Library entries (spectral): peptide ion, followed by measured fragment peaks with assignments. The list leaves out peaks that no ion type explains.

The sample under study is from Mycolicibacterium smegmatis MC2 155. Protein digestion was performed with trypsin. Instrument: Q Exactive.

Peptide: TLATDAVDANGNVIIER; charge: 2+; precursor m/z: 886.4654
143.118	11% [int(AV-CO)]
155.082	6% [int(AT-H2O)]
157.134	8% [int(LA-CO)]
158.093	6% [y_1-NH3+]
171.113	9% [int(AV)]
173.092	8% [int(AT)]
175.119	38% [y_1+]
185.129	6% [int(LA)]
187.072	7% [int(DA)]
187.144	70% [a_2+]
197.129	6% [b_2-H2O+]
213.161	4% [int(VI)]
215.139	48% [b_2+]
217.082	12% [int(TD)]
268.166	7% [b_3-H2O+]
270.109	19% [int(ATD-H2O)]
271.140	4% [int(GNV)]
286.142	5% [int(DAV)]
286.176	14% [b_3+]
287.136	4% [y_2-NH3+]
288.119	25% [int(ATD)]
304.161	13% [y_2+]
359.156	11% [int(ATDA)]
385.182	4% [int(NGNV)]
387.189	4% [int(TDAV)]
401.203	4% [int(LATD)]
417.247	19% [y_3+]
484.245	8% [b_5-H2O+]
530.331	16% [y_4+]
555.283	12% [b_6-H2O+]
654.352	4% [b_7-H2O+]
743.444	4% [y_6+]
800.462	26% [y_7+]
897.487	5% [y_8-NH3+]
914.507	28% [y_8+]
968.521	4% [y_9-NH3+]
985.545	56% [y_9+]
1083.547	9% [y_10-NH3+]
1100.577	100% [y_10+]
1182.618	3% [y_11-NH3+]
1199.640	37% [y_11+]
1270.688	35% [y_12+]
1368.676	4% [y_13-NH3+]
1385.706	19% [y_13+]
1486.747	11% [y_14+]
1557.785	10% [y_15+]
Chance of being right: 99%

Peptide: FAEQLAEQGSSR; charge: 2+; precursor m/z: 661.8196
101.072	17% [imm(Q)]
102.056	18% [imm(E)]
112.087	7% [imm(R-NH3)]
120.081	100% [imm(F)]
158.092	14% [y_1-NH3+]
175.119	40% [y_1+]
191.118	45% [a_2+]
219.113	41% [b_2+]
262.150	6% [y_2+]
314.171	4% [int(LAE)]
329.146	15% [int(AEQ)]
348.156	12% [b_3+]
349.179	5% [y_3+]
406.205	21% [y_4+]
476.213	7% [b_4+]
479.243	5% [y_9-H2O++]
516.251	5% [y_5-H2O+]
517.237	10% [y_5-NH3+]
534.264	28% [y_5+]
571.289	4% [b_5-H2O+]
717.318	4% [y_7-NH3+]
734.343	68% [y_7+]
847.428	41% [y_8+]
958.463	10% [y_9-NH3+]
975.489	14% [y_9+]
1104.525	12% [y_10+]
Chance of being right: 99%

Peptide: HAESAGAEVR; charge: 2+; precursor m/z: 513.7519
72.082	7% [imm(V)]
84.045	1% [imm(E-H2O)]
101.072	1% [int(AG-CO)]
102.055	2% [imm(E)]
110.072	100% [imm(H)]
112.087	2% [imm(R-NH3)]
129.066	1% [int(AG)]
158.092	4% [y_1-NH3+]
173.093	1% [int(AE-CO)]
175.119	15% [y_1+]
181.109	28% [a_2+]
201.087	3% [int(AE)]
209.104	41% [b_2+]
257.161	4% [y_2-NH3+]
258.109	2% [int(GAE)]
274.187	19% [y_2+]
287.136	1% [int(SAGA)]
320.135	12% [b_3-H2O+]
329.146	2% [int(AGAE)]
338.147	3% [b_3+]
425.178	1% [b_4+]
478.207	1% [b_5-H2O+]
496.219	1% [b_5+]
504.748	4% [precursor-H2O++]
531.289	4% [y_5+]
553.237	1% [b_6+]
602.329	4% [y_6+]
624.275	1% [b_7+]
689.357	13% [y_7+]
753.315	2% [b_8+]
800.389	3% [y_8-H2O+]
801.381	1% [y_8-NH3+]
818.401	22% [y_8+]
889.438	22% [y_9+]
Chance of being right: 99%